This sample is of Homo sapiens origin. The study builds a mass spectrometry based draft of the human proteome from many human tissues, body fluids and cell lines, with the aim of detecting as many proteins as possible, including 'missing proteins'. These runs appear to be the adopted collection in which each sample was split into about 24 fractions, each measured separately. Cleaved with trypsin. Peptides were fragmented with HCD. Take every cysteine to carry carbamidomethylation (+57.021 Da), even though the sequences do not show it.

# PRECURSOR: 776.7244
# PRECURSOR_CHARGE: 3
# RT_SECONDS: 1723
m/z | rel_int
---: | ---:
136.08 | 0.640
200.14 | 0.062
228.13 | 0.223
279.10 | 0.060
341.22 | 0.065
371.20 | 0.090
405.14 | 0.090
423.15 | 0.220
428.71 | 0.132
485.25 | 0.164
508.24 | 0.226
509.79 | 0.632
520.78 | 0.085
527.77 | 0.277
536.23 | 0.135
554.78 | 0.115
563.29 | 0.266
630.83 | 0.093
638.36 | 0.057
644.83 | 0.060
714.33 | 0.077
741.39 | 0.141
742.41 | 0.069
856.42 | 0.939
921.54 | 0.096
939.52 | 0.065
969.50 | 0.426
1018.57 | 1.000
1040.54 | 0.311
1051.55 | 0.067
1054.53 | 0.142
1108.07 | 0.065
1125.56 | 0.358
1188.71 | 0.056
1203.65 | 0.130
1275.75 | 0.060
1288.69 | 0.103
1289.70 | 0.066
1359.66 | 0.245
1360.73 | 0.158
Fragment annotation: {"136.08": "immonium Y", "200.14": "a2", "228.13": "b2", "341.22": "b3", "371.20": "y6^2", "428.71": "y7^2", "485.25": "y8^2", "520.78": "y9^2", "527.77": "b9^2", "554.78": "b10-NH3^2", "563.29": "b10^2", "644.83": "b11^2", "741.39": "y6", "856.42": "y7", "969.50": "y8", "1040.54": "y9", "1054.53": "b9", "1125.56": "b10", "1359.66": "b12"}
Peptide call: LNIARNEQDAYAIN(deam)SYTRSK (confidence 90%)
PTMs: deamidation on N14 | Chemical formula: C99H158N30O35 | Error: +0.3 ppm | Bonds covered: 8 of 19 | Taxon: Homo sapiens | Precursor neutral mass: 2327.151 Da